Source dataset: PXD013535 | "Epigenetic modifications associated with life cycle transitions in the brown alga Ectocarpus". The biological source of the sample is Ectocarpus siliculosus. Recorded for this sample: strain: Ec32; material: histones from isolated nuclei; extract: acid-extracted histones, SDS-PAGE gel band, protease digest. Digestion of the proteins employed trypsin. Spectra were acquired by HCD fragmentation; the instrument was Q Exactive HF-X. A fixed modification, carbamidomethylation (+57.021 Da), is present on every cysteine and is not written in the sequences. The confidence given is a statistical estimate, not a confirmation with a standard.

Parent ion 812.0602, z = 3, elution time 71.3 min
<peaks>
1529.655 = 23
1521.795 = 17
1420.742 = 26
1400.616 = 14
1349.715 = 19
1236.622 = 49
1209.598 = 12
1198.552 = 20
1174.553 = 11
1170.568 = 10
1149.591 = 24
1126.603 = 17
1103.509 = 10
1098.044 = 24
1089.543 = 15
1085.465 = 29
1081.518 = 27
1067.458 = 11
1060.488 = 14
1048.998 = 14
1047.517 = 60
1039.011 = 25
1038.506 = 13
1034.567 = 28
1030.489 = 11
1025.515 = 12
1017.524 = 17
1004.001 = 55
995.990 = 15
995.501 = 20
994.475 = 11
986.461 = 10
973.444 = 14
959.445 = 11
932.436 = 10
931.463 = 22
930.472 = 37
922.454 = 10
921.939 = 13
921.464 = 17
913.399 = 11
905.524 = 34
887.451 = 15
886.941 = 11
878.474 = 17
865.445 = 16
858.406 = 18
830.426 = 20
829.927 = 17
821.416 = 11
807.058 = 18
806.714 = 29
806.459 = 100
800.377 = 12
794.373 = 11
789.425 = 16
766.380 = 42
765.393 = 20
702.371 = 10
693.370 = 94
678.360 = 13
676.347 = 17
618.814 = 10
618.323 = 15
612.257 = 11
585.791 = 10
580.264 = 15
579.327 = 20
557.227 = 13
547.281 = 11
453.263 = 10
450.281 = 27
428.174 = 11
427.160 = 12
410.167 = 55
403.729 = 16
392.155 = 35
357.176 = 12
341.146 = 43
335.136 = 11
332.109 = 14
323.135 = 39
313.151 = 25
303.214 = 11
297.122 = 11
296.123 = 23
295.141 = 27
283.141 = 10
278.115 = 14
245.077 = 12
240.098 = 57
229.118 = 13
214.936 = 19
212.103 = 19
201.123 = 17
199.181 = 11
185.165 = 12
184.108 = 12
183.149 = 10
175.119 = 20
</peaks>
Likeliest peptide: [+27.9949]-PNTSFSNHTALSDEVLNEFRK
How sure: 90%
Chemical formula: C105H160N30O37
Theoretical neutral mass: 2433.1561 Da
Precursor error: +1.1 ppm
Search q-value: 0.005
Protein's organism: Ectocarpus siliculosus
Measured neutral mass: 2433.159 Da
Stretches of unproven order: P1-N2, R20-K21
Explained peaks: 201.123 [int LS], 212.103 [a2], 229.118 [int EV], 240.098 [b2], 245.077 [int DE], 303.214 [y2], 313.151 [a3], 323.135 [b3-H2O], 332.109 [int SDE], 341.146 [b3], 357.176 [int LNE], 403.729 [y6++], 410.167 [b4-H2O], 428.174 [b4], 450.281 [y3], 453.263 [y7++], 579.327 [y4], 618.814 [y10++], 676.347 [y5-NH3], 693.370 [y5], 702.371 [y12-NH3++], 789.425 [y6-NH3], 806.459 [y6], 821.416 [y14-NH3++], 829.927 [y14++], 830.426 [y14++ isotope], 886.941 [y15++], 905.524 [y7], 921.464 [y16-H2O++], 930.472 [y16++], 995.501 [y17-NH3++], 1004.001 [y17++], 1017.524 [y8-NH3], 1034.567 [y8], 1038.506 [y18-H2O++], 1039.011 [y18-NH3++], 1047.517 [y18++], 1067.458 [b10-H2O], 1085.465 [b10], 1089.543 [y19-NH3++], 1098.044 [y19++], 1149.591 [y9], 1198.552 [b11], 1236.622 [y10], 1349.715 [y11], 1400.616 [b13], 1420.742 [y12], 1521.795 [y13], 1529.655 [b14]